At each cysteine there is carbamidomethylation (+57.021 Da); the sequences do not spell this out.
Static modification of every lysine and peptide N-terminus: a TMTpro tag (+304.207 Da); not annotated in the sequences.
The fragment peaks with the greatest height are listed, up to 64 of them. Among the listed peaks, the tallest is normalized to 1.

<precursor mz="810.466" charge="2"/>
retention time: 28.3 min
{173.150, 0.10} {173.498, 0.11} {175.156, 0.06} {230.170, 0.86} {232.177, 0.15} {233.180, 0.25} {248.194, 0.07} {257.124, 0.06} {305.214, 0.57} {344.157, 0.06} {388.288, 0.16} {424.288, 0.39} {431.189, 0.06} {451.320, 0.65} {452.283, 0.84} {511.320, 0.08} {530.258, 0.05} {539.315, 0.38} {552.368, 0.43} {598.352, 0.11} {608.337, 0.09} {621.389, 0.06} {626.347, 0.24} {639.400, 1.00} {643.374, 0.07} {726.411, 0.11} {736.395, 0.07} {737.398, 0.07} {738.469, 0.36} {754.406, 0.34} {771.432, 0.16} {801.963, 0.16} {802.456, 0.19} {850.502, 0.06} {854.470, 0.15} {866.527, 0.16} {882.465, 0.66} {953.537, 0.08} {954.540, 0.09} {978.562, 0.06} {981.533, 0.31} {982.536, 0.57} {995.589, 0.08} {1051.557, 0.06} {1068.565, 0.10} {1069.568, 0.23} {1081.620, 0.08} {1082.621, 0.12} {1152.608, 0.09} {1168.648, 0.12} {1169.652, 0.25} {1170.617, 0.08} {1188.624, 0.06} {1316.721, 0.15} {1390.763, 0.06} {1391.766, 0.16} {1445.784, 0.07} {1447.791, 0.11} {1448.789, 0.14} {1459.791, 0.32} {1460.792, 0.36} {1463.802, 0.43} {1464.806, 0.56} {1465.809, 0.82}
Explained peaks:
451.320: y1
552.368: y2
639.400: y3
738.469: y4
866.527: y5
1081.620: y7
1168.648: y8
452.283: b1
539.315: b2
626.347: b3
754.406: b4
882.465: b5
981.533: b6
1068.565: b7
621.389: y3-H2O
608.337: b3-H2O
736.395: b4-H2O
424.288: a1
511.320: a2
598.352: a3
726.411: a4
854.470: a5
953.537: a6
257.124: int(QQ)
344.157: int(SQQ)
431.189: int(SSQQ)
305.214: whole tag
Peptide matches:
  FSSQQVSTK, probability 99%
Calculated monoisotopic mass: 1618.9176 Da; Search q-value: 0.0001; Measured neutral mass: 1618.917 Da

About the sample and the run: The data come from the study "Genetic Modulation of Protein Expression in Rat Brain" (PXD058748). The sample was taken from Rattus norvegicus. Sample conditions: material: whole brain. Peptides were produced with trypsin as the protease. The instrument was Orbitrap Fusion, and the fragmentation method was HCD.